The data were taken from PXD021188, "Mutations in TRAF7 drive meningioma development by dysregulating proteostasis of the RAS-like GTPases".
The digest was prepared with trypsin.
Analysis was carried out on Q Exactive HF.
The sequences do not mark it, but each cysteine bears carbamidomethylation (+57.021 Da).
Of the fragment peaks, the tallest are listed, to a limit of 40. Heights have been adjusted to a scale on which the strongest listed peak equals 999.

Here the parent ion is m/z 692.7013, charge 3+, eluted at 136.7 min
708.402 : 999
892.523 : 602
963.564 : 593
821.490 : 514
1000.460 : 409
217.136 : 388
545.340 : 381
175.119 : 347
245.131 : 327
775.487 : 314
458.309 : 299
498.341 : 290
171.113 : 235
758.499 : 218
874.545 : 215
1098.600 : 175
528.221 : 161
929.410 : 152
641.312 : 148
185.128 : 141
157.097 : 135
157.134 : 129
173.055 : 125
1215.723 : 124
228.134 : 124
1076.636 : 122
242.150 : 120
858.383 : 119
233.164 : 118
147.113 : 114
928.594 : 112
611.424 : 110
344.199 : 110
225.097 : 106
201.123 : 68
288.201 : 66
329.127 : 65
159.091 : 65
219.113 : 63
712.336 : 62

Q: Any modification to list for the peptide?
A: No reportable modification.

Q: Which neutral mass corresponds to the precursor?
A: Neutral mass: 2075.082 Da; formula: (m/z − 1.00728) × 3.

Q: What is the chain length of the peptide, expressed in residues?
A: Peptide length = 20 residues.

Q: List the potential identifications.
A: {"MLVEPACGAALAAIYSGLLR": "99%"}

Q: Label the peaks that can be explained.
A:
internal-AL-CO: 157.134
internal-GL: 171.113
y1: 175.119
internal-AL: 185.128
a2: 217.136
b2: 245.131
y2: 288.201
internal-PAC: 329.127
b3: 344.199
y4: 458.309
internal-PACGAA: 528.221
y5: 545.340
y6: 708.402
y7: 821.490
b8: 858.383
y8: 892.523
b9: 929.410
y9: 963.564
b10: 1000.460
y10: 1076.636

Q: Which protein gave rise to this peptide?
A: Serine dehydratase-like (SDSL, Q96GA7), residues 270 to 289.

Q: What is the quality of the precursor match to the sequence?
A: m/z (calc) = 692.7042; error = -4.2 ppm.

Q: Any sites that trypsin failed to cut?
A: Zero missed sites.

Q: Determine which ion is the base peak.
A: You are looking at y6 at m/z 708.402, which corresponds to the last 6 residues (YSGLLR), charge 1+.